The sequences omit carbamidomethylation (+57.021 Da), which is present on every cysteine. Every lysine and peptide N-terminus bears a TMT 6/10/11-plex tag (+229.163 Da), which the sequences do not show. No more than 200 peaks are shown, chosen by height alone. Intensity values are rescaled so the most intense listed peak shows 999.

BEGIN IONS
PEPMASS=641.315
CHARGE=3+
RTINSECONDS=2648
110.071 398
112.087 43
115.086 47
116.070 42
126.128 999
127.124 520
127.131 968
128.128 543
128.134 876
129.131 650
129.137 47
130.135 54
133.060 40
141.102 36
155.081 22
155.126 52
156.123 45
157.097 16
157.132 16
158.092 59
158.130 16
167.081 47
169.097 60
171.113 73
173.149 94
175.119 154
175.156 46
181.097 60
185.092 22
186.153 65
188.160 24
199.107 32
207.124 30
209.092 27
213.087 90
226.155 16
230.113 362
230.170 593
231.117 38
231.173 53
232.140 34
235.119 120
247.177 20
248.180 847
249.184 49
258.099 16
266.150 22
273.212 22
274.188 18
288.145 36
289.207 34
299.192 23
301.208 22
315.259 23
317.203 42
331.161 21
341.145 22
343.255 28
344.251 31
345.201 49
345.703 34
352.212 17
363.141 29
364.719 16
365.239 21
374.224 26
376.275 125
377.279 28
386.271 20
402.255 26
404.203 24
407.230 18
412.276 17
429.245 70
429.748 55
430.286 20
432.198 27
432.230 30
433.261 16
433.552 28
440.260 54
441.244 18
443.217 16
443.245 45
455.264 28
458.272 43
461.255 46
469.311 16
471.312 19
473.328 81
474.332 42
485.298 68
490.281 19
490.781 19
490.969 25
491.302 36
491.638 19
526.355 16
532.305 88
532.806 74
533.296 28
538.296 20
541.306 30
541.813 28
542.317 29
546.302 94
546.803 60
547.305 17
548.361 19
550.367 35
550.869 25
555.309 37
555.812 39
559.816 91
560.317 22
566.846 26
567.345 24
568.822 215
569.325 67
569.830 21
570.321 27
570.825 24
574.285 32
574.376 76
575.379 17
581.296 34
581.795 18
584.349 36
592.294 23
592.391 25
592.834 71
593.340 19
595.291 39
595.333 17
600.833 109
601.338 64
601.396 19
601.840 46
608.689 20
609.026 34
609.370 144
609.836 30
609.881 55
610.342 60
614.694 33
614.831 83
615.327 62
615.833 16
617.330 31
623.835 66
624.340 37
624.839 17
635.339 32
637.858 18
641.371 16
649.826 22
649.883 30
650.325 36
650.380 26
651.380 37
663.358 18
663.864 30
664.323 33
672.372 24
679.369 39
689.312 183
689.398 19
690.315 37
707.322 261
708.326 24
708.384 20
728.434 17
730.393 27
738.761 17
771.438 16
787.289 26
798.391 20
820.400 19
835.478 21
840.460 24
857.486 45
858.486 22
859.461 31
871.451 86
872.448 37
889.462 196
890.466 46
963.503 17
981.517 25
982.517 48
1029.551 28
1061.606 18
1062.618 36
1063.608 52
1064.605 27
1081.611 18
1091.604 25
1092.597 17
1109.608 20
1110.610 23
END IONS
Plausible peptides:
  TAMRVS[Phospho]PHHPAPTPN: 98%
Chemical formula: C77[13C]4H130N24[15N]O25PS; Monoisotopic mass: 1920.9233 Da; Bonds covered: 7 of 14; Residues whose order the peaks leave open: T1-A2, V5-H8, H9-P12
Fragment matches: 110.071: H immonium, 112.087: R-NH3 immonium, 126.128: tag reporter, 127.124: tag reporter, 127.131: tag reporter, 128.128: tag reporter, 128.134: tag reporter, 129.131: tag reporter, 129.137: tag reporter, 130.135: tag reporter, 133.060: y1, 213.087: y2-NH3, 230.113: y2, 230.170: tag ion, 231.117: y2+i, 231.173: tag ion+i, 331.161: y3, 345.201: b4²⁺, 345.703: b4²⁺+i, 402.255: b2, 429.245: b6-H3PO4²⁺, 429.748: b6-H3PO4²⁺+i, 533.296: b3, 546.302: b8-H3PO4²⁺, 546.803: b8-H3PO4²⁺+i, 547.305: b8-H3PO4²⁺+2i, 595.291: b8²⁺, 614.831: b9-H3PO4²⁺, 615.327: b9-H3PO4²⁺+i, 615.833: b9-H3PO4²⁺+2i, 663.358: b10-H3PO4²⁺, 663.864: b10-H3PO4²⁺+i, 672.372: b4-NH3, 689.398: b4, 771.438: b5-NH3, 857.486: b6-H3PO4, 858.486: b6-H3PO4+i, 1091.604: b8-H3PO4

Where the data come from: Derived from Homo sapiens. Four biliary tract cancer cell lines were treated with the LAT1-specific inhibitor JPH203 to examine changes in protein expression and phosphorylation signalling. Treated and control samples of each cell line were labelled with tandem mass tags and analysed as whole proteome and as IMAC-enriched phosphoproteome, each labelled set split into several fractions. Recorded for this sample: strain: HuCCT1; material: biliary tract cancer cells; extract: IMAC phosphopeptide enrichment. Cleavage enzyme: trypsin. Mass spectrometer used: Q Exactive.